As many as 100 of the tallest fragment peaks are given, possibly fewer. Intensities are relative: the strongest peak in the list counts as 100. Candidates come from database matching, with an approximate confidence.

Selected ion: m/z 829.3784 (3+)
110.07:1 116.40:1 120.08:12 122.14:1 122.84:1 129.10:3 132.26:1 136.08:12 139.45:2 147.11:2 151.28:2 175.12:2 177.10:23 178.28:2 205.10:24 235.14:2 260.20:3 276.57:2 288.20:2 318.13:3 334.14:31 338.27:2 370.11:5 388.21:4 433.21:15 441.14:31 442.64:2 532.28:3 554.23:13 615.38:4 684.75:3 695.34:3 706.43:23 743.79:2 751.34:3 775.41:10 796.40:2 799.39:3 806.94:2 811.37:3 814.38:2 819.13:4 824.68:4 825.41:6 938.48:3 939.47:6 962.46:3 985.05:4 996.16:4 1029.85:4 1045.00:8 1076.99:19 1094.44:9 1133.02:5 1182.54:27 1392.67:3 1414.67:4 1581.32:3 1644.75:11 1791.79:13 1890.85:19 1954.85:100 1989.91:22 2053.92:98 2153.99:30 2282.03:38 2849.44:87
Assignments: 1954.85 -> y(15); 2053.92 -> y(16); 2282.03 -> y(18); 334.14 -> b(3); 1182.54 -> y(9); 205.10 -> b(2); 177.10 -> a(2); 1989.91 -> y(16)-CH4SO; 1890.85 -> y(15)-CH4SO; 1076.99 -> y(17)++; 433.21 -> b(4); 1791.79 -> y(14); 136.08 -> imm(Y); 120.08 -> imm(F); 1644.75 -> y(13); 775.41 -> y(6); 1094.44 -> b(9); 1045.00 -> y(17)-CH4SO++; 1133.02 -> y(18)-NH3++; 388.21 -> y(6)++; 615.38 -> y(5); 695.34 -> b(6); 129.10 -> y(1)-H2O; 260.20 -> y(2); 1392.67 -> y(11); 938.48 -> y(7); 532.28 -> b(5); 147.11 -> y(1)
Leading candidate: GFEVVYM(ox)TEPIDEYC(cam)VQQLK plus a sodium ion in place of a proton (+21.982 Da), site not determined - highly likely, 90%
From protein: Heat shock protein HSP 90-beta (Hsp90ab1, P11499) | Position in protein: 507-526 | Precursor neutral mass: 2485.113 Da

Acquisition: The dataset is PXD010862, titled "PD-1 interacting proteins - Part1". Species: Mus musculus. Experimental condition: material: CD4+ effector T cells; extract: Strep-Tactin affinity purification of PD-1 complexes. Enzymatic digestion was performed using trypsin. The spectra were recorded on Orbitrap Fusion Lumos. Multiply charged fragments may be listed at their singly charged m/z, since the data were charge-deconvoluted.